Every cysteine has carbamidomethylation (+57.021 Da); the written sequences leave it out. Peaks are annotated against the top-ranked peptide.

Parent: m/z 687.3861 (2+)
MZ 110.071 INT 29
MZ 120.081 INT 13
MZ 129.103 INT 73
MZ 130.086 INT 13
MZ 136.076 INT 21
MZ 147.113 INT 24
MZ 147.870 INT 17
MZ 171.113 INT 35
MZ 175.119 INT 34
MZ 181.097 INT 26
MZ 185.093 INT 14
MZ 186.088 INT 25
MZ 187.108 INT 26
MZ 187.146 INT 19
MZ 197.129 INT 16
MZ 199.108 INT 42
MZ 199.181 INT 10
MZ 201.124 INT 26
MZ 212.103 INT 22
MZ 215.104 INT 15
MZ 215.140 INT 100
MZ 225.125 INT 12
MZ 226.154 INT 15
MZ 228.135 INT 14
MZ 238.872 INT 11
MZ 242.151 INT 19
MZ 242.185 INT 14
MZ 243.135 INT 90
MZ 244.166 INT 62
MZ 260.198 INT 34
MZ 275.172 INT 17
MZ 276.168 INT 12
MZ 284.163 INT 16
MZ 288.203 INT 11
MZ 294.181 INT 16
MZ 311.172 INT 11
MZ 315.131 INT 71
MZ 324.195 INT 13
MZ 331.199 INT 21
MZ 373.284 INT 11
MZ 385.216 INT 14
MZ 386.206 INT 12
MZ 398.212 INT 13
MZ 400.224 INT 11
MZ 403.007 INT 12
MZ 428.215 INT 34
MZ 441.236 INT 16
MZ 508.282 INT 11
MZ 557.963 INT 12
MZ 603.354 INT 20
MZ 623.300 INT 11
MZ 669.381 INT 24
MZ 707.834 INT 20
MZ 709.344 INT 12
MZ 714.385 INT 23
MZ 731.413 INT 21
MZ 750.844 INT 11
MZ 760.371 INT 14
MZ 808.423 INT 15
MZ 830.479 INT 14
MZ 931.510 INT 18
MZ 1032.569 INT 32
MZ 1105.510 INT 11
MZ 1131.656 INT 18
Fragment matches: 147.113 = y1; 275.172 = y2; 603.354 = y5; 731.413 = y6; 830.479 = y7; 931.510 = y8; 1032.569 = y9; 1131.656 = y10; 243.135 = b2; 129.103 = y1-H2O; 130.086 = y1-NH3; 386.206 = y3-NH3; 714.385 = y6-NH3; 508.282 = y9-NH3++; 225.125 = b2-H2O; 324.195 = b3-H2O; 215.140 = a2
Putative IDs:
1. ELVTTVQSLQQK: 0.99
Elemental formula: C59H104N16O21
Calculated mass: 1372.7562 Da
Intensity explained: 35%
Backbone bonds with an ion: 8 of 11
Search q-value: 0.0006
Taxon: Homo sapiens
Observed mass: 1372.758 Da

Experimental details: This sample is of Homo sapiens origin. Experimental condition: material: BCL6 immunocomplex gel band; extract: BCL6 immunoprecipitation, in-gel trypsin digest; treatment: bait: BCL6. Proteins were subjected to digestion with trypsin. The spectra come from Orbitrap Fusion Lumos, and fragmentation was by HCD.